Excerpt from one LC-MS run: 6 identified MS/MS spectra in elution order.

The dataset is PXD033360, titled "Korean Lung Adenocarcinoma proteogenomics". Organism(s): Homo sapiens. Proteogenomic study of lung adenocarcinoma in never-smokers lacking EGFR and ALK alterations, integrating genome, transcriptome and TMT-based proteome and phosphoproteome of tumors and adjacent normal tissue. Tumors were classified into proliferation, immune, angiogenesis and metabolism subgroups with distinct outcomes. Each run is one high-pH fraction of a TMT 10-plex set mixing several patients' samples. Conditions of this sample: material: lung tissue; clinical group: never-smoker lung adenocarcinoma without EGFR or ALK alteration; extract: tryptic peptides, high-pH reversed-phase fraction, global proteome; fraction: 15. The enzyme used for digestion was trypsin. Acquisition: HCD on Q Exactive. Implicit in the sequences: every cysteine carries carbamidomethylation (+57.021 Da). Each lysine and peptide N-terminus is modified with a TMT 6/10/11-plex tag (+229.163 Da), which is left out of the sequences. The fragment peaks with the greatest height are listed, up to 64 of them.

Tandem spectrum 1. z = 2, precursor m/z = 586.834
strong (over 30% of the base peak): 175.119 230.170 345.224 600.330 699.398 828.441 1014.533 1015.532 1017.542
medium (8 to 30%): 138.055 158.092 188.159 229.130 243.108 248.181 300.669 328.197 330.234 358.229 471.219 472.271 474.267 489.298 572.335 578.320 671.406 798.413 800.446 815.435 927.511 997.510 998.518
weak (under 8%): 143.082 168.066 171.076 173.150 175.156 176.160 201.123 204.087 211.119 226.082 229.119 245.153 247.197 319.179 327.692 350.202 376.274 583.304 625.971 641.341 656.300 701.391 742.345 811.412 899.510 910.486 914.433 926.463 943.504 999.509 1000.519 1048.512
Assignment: QNQVEVAR
Match confidence: 0.99
Modified residues: only the fixed ones
Bonds covered: 7 of 7
Protein match: Ankyrin-1 (ANK1, P16157)
Peak identities:
ion	m/z
y1-NH3	158.09
y1	175.12
int(VE-CO)	201.12
int(VE)	229.12
y2-NH3	229.13
intact tag	230.17
int(NQ)	243.11
y3-NH3	328.20
a1	330.23
y3	345.22
b1	358.23
int(NQVE)	471.22
b2	472.27
y4	474.27
a3	572.34
prec-NH3(2+)	578.32
b3-NH3	583.30
b3	600.33
a4	671.41
b4	699.40
y6	701.39
y7-NH3	798.41
a5	800.45
b5-NH3	811.41
y7	815.44
b5	828.44
a6	899.51
b6-NH3	910.49
b6	927.51

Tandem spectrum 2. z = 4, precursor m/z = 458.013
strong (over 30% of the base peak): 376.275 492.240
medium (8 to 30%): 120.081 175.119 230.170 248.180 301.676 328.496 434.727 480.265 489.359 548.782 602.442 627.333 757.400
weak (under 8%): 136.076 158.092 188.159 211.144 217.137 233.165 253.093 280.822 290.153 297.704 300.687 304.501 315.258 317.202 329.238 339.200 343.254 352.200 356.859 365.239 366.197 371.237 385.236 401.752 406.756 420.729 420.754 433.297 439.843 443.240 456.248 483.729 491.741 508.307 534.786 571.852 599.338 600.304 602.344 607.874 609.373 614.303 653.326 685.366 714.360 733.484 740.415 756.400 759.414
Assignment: RTDEHDLMLLK
Match confidence: 0.99
Modified residues: only the fixed ones
Bonds covered: 8 of 10
Protein match: Kallikrein-10 (KLK10, O43240)
Peak identities:
ion	m/z
intact tag	230.17
int(HD)	253.09
b5(3+)	290.15
b3(2+)	301.68
b6(3+)	328.50
b4(2+)	366.20
y1	376.28
b5(2+)	434.73
b6-NH3(2+)	483.73
y2	489.36
b6(2+)	492.24
b7(2+)	548.78
b3	602.34
y3	602.44
b8(2+)	614.30
b4-NH3	714.36
y4	733.48

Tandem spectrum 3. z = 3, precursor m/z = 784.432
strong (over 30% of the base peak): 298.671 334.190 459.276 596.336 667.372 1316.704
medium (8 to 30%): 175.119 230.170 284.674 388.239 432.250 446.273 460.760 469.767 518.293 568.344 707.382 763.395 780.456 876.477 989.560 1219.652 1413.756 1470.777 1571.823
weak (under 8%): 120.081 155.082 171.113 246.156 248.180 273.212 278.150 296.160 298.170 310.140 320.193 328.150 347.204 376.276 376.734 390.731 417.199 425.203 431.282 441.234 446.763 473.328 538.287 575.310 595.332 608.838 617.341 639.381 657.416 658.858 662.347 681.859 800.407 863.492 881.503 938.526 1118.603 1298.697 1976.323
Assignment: ASAHAITGPPTELITSEVTAR
Match confidence: 0.99
Modified residues: only the fixed ones
Bonds covered: 19 of 20
Protein match: Collagen alpha-1(XIV) chain (COL14A1, Q05707)
Peak identities:
ion	m/z
int(GP)	155.08
y1	175.12
intact tag	230.17
y2	246.16
a1	273.21
int(PPT-H2O)	278.15
int(PPT)	296.16
b4(2+)	298.67
int(PTE-H2O)	310.14
int(PTE)	328.15
b5(2+)	334.19
y3	347.20
b2	388.24
b6(2+)	390.73
int(TSEV)	417.20
int(PPTE)	425.20
a3	431.28
b7-H2O(2+)	432.25
int(PTEL)	441.23
y4	446.27
b3	459.28
b8-H2O(2+)	460.76
b8(2+)	469.77
b9(2+)	518.29
int(PPTEL)	538.29
a4	568.34
y5	575.31
b4	596.34
b11(2+)	617.34
a5	639.38
y12(2+)	658.86
y6	662.35
b5	667.37
b12(2+)	681.86
y13(2+)	707.38
y7	763.40
b6	780.46
b7-H2O	863.49
y8	876.48
b7	881.50
b8	938.53
y9	989.56
y10	1118.60
y11	1219.65
y12-H2O	1298.70
y12	1316.70
y13	1413.76
y14	1470.78
y15	1571.82

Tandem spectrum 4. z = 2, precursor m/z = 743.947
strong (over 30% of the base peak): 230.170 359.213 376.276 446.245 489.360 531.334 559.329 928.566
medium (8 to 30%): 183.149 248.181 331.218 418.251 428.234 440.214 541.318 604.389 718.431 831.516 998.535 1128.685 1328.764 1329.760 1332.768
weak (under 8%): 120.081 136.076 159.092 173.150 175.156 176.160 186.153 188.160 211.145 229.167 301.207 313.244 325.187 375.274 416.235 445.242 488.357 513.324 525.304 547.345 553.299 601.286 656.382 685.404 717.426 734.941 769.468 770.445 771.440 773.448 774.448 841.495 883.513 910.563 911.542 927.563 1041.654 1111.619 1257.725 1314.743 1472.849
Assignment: ESIPLNDLK
Match confidence: 0.99
Modified residues: only the fixed ones
Bonds covered: 8 of 8
Protein match: TBC domain-containing protein kinase-like protein (TBCK, Q8TEA7)
Peak identities:
ion	m/z
int(IP-CO)	183.15
int(IP)	211.15
intact tag	230.17
int(PLN)	325.19
a1	331.22
b1	359.21
y1	376.28
a2	418.25
b2-H2O	428.23
int(PLND)	440.21
b2	446.25
y2	489.36
a3	531.33
b3-H2O	541.32
int(PLNDL)	553.30
b3	559.33
y3	604.39
b4	656.38
y4	718.43
prec-H2O(2+)	734.94
b5	769.47
y5	831.52
b6	883.51
y6-H2O	910.56
y6-NH3	911.54
y6	928.57
b7	998.54
y7	1041.65
b8	1111.62
y8	1128.69

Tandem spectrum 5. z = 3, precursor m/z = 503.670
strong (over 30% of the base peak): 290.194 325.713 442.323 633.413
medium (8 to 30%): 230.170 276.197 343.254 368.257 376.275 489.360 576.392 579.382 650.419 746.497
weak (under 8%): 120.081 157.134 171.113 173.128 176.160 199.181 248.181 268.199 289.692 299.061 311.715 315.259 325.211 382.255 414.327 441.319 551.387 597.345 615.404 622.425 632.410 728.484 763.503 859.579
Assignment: LVHAIIGSLK
Match confidence: 0.99
Modified residues: only the fixed ones
Bonds covered: 9 of 9
Protein match: Mediator of RNA polymerase II transcription subunit 23 (MED23, Q9ULK4)
Peak identities:
ion	m/z
int(IG)	171.11
intact tag	230.17
b3(2+)	290.19
a1	315.26
b4(2+)	325.71
b1	343.25
y1	376.28
b5(2+)	382.26
a2	414.33
b2	442.32
y2	489.36
a3	551.39
y3	576.39
b3	579.38
y4-H2O	615.40
a4	622.43
b4-H2O	632.41
y4	633.41
b4	650.42
y5-H2O	728.48
y5	746.50
b5	763.50
y6	859.58

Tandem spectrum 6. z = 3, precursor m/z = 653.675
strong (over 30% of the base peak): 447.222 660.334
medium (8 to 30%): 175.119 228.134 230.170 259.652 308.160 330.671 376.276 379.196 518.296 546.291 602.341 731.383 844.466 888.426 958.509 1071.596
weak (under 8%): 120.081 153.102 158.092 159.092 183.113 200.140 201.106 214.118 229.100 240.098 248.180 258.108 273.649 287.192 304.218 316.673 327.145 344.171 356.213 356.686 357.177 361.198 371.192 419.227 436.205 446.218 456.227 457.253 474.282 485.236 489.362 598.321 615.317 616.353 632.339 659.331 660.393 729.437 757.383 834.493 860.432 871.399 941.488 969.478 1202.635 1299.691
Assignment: GCVNPMINIEQLWR
Match confidence: 0.99
Modified residues: only the fixed ones
Bonds covered: 13 of 13
Protein match: Cleavage stimulation factor subunit 3 (CSTF3, Q12996)
Peak identities:
ion	m/z
y1-NH3	158.09
immonium W	159.09
y1	175.12
int(IN-CO)	200.14
int(PM-CO)	201.11
int(VN)	214.12
int(IN)	228.13
int(PM)	229.10
intact tag	230.17
int(EQ-H2O)	240.10
int(EQ)	258.11
b1	287.19
y2-NH3	344.17
int(NIE)	357.18
y2	361.20
int(IEQ)	371.19
a2	419.23
b2	447.22
int(NPMI)	456.23
y3-NH3	457.25
y3	474.28
int(NIEQ)	485.24
a3	518.30
b3	546.29
y4	602.34
a4	632.34
b4	660.33
y5	731.38
b5	757.38
y6	844.47
a6	860.43
b6-NH3	871.40
b6	888.43
y7-NH3	941.49
y7	958.51
y8	1071.60
y9	1202.64
y10	1299.69